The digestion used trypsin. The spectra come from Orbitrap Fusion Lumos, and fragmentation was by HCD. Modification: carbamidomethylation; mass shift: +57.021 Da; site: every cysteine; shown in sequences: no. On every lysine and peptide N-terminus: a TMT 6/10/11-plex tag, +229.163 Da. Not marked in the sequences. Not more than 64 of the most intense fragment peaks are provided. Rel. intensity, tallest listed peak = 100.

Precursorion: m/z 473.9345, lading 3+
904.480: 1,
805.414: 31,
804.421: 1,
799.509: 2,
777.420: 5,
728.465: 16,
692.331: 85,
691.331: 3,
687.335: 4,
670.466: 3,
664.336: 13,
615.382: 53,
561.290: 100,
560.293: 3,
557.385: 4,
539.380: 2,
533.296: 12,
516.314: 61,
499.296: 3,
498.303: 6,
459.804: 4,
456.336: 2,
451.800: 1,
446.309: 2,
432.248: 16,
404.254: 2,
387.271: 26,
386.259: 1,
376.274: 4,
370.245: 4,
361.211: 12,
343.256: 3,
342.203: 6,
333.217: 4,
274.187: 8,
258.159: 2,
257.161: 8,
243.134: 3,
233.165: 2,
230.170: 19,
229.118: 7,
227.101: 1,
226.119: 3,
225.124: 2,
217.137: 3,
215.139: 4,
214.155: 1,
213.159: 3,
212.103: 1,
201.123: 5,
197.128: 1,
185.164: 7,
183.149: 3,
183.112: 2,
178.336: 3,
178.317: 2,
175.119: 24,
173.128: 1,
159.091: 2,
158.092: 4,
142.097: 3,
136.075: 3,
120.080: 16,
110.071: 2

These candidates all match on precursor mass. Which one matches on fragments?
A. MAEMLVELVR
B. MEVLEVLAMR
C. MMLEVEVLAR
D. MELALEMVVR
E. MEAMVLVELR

Answer A: MAEMLVELVR. Series b and y, matched ions: 12 for A, 2 for B, 2 for C, 3 for D and 7 for E.

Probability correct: 0.99
Peak annotations:
* 561.290 = b3
* 692.331 = b4
* 516.314 = y4
* 615.382 = y5
* 805.414 = b5
* 387.271 = y3
* 175.119 = y1
* 230.170 = cleaved tag
* 432.248 = b2
* 728.465 = y6
* 664.336 = a4
* 361.211 = b1
* 533.296 = a3
* 257.161 = y2-NH3
* 274.187 = y2
* 229.118 = internal VE
* 185.164 = internal LV-CO
* 498.303 = y4-H2O
* 342.203 = internal LVE
* 201.123 = internal VE-CO
* 777.420 = a5
* 215.139 = internal EL-CO
* 333.217 = a1
* 158.092 = y1-NH3
* 370.245 = y3-NH3
* 243.134 = internal EL
* 213.159 = internal LV
* 404.254 = a2
* 225.124 = internal EL-H2O
* 904.480 = b6